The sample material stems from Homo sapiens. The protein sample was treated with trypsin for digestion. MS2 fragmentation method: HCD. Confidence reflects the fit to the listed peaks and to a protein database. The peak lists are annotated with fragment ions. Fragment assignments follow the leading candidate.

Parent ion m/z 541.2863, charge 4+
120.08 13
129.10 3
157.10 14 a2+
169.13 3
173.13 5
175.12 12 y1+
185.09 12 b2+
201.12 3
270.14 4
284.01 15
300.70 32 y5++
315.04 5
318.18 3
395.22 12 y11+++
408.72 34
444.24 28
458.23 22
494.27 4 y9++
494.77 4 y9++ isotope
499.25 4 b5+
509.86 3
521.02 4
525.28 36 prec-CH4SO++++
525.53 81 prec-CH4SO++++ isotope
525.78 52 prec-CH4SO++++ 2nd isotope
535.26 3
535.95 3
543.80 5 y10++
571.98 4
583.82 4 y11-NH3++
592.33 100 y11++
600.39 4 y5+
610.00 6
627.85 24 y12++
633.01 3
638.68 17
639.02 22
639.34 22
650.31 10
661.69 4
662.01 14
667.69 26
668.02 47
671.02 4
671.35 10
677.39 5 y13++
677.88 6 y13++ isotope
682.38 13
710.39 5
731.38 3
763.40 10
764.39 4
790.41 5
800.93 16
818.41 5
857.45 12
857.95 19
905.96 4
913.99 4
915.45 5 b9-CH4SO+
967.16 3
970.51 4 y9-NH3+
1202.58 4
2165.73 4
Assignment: PSSINYM[Oxidation]VAPVTGNDVGIRR
Conf.: strong
Competing matches: nothing close
Calculated monoisotopic mass: 2161.0950 Da
Mass error: +9.7 ppm
Neutral mass: 2161.116 Da
Residues the ladder does not order: P1-S2, S3-N5, Y6-M7, T12-D15, V16-R19